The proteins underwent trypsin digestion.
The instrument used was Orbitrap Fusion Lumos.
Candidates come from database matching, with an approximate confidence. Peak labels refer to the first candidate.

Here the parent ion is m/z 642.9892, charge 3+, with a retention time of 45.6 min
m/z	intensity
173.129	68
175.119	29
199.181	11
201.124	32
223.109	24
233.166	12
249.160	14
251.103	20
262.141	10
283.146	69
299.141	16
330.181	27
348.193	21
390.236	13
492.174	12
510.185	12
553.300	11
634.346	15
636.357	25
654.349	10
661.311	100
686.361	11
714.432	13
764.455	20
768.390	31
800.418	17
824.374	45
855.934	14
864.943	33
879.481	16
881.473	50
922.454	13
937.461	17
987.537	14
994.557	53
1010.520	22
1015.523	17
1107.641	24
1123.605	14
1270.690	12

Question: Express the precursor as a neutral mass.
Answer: Evaluating 3 × (m/z − 1.00728) gives 1925.946 Da.

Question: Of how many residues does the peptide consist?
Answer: Residue count: 16.

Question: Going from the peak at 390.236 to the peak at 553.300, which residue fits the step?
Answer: The separation is 163.064, consistent with tyrosine (Y) at residue mass 163.063.

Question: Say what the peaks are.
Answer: y2 (262.141), a2 (283.146), y3 (390.236), y4 (553.300), y5 (654.349), y6 (768.390), y7 (881.473), y8 (994.557), y9 (1107.641), y10 (1270.690)

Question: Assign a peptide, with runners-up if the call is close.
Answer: FYSGDSYIILNTYKDK - 0.99

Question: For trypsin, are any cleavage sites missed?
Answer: Yes; the enzyme missed 1, after K14.